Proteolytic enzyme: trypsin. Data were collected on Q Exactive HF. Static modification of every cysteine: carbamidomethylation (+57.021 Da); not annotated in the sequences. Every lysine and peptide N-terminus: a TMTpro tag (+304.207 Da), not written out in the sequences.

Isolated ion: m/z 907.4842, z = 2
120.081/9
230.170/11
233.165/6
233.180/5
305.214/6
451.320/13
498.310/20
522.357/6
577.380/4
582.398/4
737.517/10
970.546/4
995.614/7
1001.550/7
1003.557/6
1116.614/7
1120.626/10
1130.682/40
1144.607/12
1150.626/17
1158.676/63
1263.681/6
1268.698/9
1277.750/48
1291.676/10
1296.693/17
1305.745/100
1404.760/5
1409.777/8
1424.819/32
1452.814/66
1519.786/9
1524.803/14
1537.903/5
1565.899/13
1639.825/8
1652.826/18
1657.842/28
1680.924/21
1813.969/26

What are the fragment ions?
737.52 = b1 | 995.61 = b4 | 1158.68 = b5 | 1305.75 = b6 | 1452.81 = b7 | 1565.90 = b8 | 1680.92 = b9 | 1130.68 = a5 | 1277.75 = a6 | 1424.82 = a7 | 1537.90 = a8 | 1813.97 = precursor | 120.08 = imm. F | 305.21 = tag ion

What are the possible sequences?
KSGNYFFLDD - confident, 99%

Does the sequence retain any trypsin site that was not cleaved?
Yes: after K1 (1 in all).

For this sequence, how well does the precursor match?
Calc. m/z 907.4844, error -0.3 ppm.